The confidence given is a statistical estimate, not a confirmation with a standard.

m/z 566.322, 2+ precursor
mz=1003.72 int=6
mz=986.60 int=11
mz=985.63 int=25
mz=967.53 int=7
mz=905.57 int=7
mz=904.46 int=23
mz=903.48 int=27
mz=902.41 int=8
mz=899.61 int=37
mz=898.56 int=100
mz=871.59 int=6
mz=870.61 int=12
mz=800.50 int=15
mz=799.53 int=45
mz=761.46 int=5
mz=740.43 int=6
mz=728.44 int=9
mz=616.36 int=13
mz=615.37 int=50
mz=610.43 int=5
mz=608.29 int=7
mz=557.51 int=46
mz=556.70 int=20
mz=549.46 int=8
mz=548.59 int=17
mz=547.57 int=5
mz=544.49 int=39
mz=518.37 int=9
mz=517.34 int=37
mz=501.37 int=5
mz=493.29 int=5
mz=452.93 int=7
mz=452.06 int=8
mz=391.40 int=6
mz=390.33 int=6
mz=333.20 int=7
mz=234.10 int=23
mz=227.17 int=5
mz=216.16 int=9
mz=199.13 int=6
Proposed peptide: TLREDLAVSK (confident, 99%)
Mods: none | Elemental formula: C48H86N14O17 | Matched intensity: 65% | Bond coverage: 6 of 9 | Protein match: Trigger factor (tig, A0A1M6FL79) | Organism: Butyrivibrio fibrisolvens
Fragment assignments:
mz=1003.72 int=6 <unknown>
mz=986.60 int=11 <b9 isotope>
mz=985.63 int=25 <b9>
mz=967.53 int=7 <b9-H2O>
mz=905.57 int=7 <unknown>
mz=904.46 int=23 <unknown>
mz=903.48 int=27 <unknown>
mz=902.41 int=8 <unknown>
mz=899.61 int=37 <b8 isotope>
mz=898.56 int=100 <b8>
mz=871.59 int=6 <unknown>
mz=870.61 int=12 <unknown>
mz=800.50 int=15 <b7 isotope>
mz=799.53 int=45 <b7>
mz=761.46 int=5 <y7>
mz=740.43 int=6 <unknown>
mz=728.44 int=9 <b6>
mz=616.36 int=13 <b5 isotope>
mz=615.37 int=50 <b5>
mz=610.43 int=5 <unknown>
mz=608.29 int=7 <unknown>
mz=557.51 int=46 <parent-H2O++>
mz=556.70 int=20 <unknown>
mz=549.46 int=8 <unknown>
mz=548.59 int=17 <unknown>
mz=547.57 int=5 <unknown>
mz=544.49 int=39 <unknown>
mz=518.37 int=9 <y5 isotope>
mz=517.34 int=37 <y5>
mz=501.37 int=5 <unknown>
mz=493.29 int=5 <b9++>
mz=452.93 int=7 <unknown>
mz=452.06 int=8 <unknown>
mz=391.40 int=6 <unknown>
mz=390.33 int=6 <unknown>
mz=333.20 int=7 <y3>
mz=234.10 int=23 <y2>
mz=227.17 int=5 <unknown>
mz=216.16 int=9 <y2-H2O>
mz=199.13 int=6 <unknown>

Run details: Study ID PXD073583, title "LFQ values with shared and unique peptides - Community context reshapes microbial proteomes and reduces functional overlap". The sample: medium: YCFA medium. enzyme=trypsin. Fragmentation by CID. Fragments were measured at unit resolution, so match them within 0.5 m/z.